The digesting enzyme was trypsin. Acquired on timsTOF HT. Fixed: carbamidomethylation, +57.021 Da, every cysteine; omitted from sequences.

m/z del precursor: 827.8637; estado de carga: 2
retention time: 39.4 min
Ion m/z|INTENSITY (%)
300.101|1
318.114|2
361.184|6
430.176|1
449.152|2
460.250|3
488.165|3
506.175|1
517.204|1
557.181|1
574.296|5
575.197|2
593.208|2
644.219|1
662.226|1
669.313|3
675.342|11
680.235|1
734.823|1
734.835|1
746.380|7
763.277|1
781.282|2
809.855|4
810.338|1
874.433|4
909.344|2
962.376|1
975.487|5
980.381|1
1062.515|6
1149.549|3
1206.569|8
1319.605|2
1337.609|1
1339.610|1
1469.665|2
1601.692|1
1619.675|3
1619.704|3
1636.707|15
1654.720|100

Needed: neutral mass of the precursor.
The m/z less the proton mass (1.00728), all multiplied by 2, is 1653.713 Da.

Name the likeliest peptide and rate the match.
- EGMMGSSTQATNVDAR: confident

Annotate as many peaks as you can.
300.101 (b3-H2O+); 318.114 (b3+); 361.184 (y3+); 449.152 (b4+); 460.250 (y4+); 488.165 (b5-H2O+); 506.175 (b5+); 574.296 (y5+); 575.197 (b6-H2O+); 593.208 (b6+); 662.226 (b7-H2O+); 669.313 (y13++); 675.342 (y6+); 680.235 (b7+); 734.835 (y14++); 746.380 (y7+); 763.277 (b8-H2O+); 781.282 (b8+); 874.433 (y8+); 909.344 (b9+); 962.376 (b10-H2O+); 975.487 (y9+); 980.381 (b10+); 1062.515 (y10+); 1149.549 (y11+); 1206.569 (y12+); 1319.605 (y13-H2O+); 1337.609 (y13+); 1654.720 (p+)

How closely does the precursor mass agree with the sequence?
Error +2.5 ppm vs. calculated m/z 827.8616.

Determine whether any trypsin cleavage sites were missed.
There are none.

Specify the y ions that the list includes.
y3, y4, y5, y6, y7, y8, y9, y10, y11, y12, y13 and y14.

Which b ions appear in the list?
b3, b4, b5, b6, b7, b8, b9 and b10.